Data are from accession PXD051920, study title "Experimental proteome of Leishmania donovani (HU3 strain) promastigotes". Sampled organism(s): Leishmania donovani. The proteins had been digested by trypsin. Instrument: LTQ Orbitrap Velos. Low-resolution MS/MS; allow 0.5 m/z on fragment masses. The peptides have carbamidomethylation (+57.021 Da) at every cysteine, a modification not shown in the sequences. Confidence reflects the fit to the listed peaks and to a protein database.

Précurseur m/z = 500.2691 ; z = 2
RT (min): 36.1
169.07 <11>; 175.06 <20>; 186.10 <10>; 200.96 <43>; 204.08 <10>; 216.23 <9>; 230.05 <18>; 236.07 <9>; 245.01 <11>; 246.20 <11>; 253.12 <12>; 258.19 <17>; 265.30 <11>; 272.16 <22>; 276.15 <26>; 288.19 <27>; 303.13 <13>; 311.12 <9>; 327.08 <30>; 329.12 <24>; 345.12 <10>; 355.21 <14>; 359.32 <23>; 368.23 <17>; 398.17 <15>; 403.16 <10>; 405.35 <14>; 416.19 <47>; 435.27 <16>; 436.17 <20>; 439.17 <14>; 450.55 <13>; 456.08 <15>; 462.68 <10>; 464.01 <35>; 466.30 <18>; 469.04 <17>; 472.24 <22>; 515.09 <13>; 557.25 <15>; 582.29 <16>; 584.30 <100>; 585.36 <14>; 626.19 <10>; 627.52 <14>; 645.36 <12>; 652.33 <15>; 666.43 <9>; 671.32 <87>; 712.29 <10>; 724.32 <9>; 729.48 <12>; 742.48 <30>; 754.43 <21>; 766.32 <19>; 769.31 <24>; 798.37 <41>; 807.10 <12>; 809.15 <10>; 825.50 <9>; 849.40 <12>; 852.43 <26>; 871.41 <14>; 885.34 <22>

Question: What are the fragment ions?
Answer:
  175.06 y1 +R
  288.19 y2 +L
  359.32 y3 +A
  584.30 y5 +PQ
  671.32 y6 +S
  742.48 y7 +A
  871.41 y8 +E
  258.19 b3 +GAE
  329.12 b4 +A
  416.19 b5 +S
  712.29 b8 +PQA
  825.50 b9 +L
  311.12 b4-H2O
  398.17 b5-H2O
  230.05 a3
  585.36 y5 iso1

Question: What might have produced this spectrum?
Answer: GAEASPQALR
Estimated confidence: 0.99

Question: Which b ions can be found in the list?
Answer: b3, b4, b5, b8 and b9.

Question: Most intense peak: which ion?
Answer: m/z 584.30 is identified as y5, representing the last 5 residues (PQALR), charge 1+.